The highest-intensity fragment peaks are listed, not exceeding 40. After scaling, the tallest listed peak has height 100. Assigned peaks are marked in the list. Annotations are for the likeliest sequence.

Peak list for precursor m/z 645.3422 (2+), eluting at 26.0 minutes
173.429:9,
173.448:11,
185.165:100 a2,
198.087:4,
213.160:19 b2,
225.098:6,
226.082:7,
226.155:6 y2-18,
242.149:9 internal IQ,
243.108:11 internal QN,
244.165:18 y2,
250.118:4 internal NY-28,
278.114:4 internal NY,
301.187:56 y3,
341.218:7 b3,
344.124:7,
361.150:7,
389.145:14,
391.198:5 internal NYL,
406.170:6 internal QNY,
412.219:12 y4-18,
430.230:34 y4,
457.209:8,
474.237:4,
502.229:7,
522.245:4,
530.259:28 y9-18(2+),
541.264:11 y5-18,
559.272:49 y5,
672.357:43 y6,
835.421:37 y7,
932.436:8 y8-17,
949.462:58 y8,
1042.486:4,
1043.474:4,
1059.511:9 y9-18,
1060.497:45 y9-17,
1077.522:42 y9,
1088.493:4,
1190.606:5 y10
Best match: VIQNYLEEGPK
Estimated confidence: 99%
Next best: none close
PTMs: none
Chemical formula: C58H92N14O19
Monoisotopic mass: 1288.6663 Da
Precursor mass error: +2.7 ppm
Cleavages seen: 9 of 10
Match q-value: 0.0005
Organism: Clostridioides difficile

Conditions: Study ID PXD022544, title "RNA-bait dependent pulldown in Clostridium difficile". The sample under study is from Clostridioides difficile 630. Recorded for this sample: strain: 630; material: cell lysate; extract: RNA-bait pull-down eluate (streptavidin beads). The proteins had been digested by trypsin. Measured on Orbitrap Fusion (HCD).